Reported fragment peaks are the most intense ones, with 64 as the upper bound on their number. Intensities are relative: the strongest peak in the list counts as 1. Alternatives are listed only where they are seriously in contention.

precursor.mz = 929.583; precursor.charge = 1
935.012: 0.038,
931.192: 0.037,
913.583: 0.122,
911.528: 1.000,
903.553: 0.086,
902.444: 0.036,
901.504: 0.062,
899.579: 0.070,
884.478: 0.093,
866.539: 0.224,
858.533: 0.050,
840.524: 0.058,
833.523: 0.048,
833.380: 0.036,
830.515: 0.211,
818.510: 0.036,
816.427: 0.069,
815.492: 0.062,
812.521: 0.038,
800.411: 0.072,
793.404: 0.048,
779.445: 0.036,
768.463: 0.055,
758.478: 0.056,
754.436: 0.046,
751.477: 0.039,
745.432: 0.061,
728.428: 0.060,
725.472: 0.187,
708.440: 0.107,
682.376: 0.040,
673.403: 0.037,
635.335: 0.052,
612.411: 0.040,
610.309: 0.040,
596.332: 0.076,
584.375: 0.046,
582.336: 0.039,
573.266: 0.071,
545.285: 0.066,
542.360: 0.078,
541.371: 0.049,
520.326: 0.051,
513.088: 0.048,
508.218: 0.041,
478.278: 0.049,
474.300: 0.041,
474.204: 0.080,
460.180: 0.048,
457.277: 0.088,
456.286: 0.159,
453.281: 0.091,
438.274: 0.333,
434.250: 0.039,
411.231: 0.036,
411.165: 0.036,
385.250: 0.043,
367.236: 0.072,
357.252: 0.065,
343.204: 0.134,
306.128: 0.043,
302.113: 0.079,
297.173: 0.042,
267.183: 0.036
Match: ALASLIRSV
Estimated probability: 99%
Elemental formula: C41H76N12O12
Theoretical neutral mass: 928.5706 Da
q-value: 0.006
Protein: Carboxypeptidase Q (CPQ, Q9Y646)
Position in protein: 199-207
Precursor neutral mass: 928.576 Da
Annotation: 343.204 b4 | 385.250 internal-LASL | 438.274 b5-H2O | 456.286 b5 | 457.277 y4-NH3 | 474.300 y4 | 708.440 b7-NH3 | 725.472 b7 | 728.428 y7-NH3 | 745.432 y7 | 812.521 b8 | 840.524 y8-H2O | 858.533 y8

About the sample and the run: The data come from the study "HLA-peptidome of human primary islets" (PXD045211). The origin of the sample is Homo sapiens. Recorded for this sample: material: pancreatic islets; clinical group: non-diabetic donor; treatment: none (untreated); extract: HLA class I-bound peptides (W6/32 immunoprecipitation). A protease was not used on the sample before the peptides were measured. Spectra were acquired on timsTOF SCP.